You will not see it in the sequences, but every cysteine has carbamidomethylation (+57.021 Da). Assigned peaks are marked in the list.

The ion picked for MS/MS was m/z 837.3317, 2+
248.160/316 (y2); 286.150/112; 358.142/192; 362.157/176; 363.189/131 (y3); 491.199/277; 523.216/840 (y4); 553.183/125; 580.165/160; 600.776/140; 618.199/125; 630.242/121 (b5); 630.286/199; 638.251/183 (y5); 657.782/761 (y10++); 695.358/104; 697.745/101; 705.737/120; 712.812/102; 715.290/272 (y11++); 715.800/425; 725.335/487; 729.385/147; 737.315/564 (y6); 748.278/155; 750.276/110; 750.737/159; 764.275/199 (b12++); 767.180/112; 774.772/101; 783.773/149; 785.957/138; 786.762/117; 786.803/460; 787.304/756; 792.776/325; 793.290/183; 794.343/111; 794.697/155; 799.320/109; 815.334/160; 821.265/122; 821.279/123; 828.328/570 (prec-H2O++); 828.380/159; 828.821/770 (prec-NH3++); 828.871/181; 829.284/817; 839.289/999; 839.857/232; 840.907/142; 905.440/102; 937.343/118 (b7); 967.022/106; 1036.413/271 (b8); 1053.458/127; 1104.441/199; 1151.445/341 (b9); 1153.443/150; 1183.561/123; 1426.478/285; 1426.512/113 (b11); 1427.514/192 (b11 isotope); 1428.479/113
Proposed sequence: EDDNRFCVDCDTK (99%)
Mods: only the fixed ones; Calculated mass: 1672.6457 Da; Precursor mass error: +1.9 ppm; Share of listed intensity explained: 36%; Backbone bonds with an ion: 9 of 12; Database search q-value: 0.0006; Neutral mass: 1672.649 Da

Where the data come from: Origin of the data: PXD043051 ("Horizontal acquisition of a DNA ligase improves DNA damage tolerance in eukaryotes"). Sample from Adineta vaga. Experimental condition: material: whole animal soluble protein extract. Proteins were proteolysed with trypsin. Source instrument: timsTOF Pro.